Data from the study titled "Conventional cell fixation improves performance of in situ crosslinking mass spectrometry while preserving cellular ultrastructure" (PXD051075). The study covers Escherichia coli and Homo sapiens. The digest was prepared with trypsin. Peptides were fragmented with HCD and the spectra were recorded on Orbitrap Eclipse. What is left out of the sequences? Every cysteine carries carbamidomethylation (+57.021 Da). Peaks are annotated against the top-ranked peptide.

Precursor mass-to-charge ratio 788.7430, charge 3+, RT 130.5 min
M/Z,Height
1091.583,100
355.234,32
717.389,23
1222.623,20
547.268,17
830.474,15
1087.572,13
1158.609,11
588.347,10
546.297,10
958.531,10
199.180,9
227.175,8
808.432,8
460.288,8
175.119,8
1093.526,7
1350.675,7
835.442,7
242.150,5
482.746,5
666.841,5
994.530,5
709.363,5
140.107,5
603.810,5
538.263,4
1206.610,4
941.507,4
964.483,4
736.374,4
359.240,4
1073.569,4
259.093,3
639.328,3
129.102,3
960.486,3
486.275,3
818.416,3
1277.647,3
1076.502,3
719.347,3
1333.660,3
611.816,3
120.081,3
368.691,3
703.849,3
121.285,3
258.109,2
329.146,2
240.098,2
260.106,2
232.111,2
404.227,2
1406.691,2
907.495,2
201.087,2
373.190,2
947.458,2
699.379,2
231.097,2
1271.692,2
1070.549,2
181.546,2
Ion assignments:
175.119: y1
201.087: int(AE)
231.097: int(EE-CO)
240.098: int(EQ-H2O)
242.150: int(QL)
258.109: int(EQ)
259.093: int(EE)
329.146: int(AEQ)
359.240: y2
368.691: b6++
460.288: y3
482.746: b8++
538.263: b9-H2O++
547.268: b9++
588.347: y4
603.810: b10++
639.328: b11++
699.379: y5-H2O
703.849: b12++
717.389: y5
719.347: b6-NH3
736.374: b6
818.416: b7-NH3
830.474: y6
835.442: b7
941.507: y7-NH3
947.458: b8-NH3
958.531: y7
964.483: b8
1070.549: y8-NH3
1076.502: b9-NH3
1087.572: y8
1093.526: b9
1158.609: y9
1206.610: b10
1271.692: y10
1277.647: b11
1406.691: b12
Call: QK[Propionyl]HSQAVEELAEQLEQTK[Propionyl]R
ID confidence: 0.90
Modifications: propionylation on K2 and propionylation on K18
Calculated monoisotopic mass: 2363.2081 Da
Error: -0.4 ppm
Share of listed intensity explained: 46%
Neutral mass: 2363.207 Da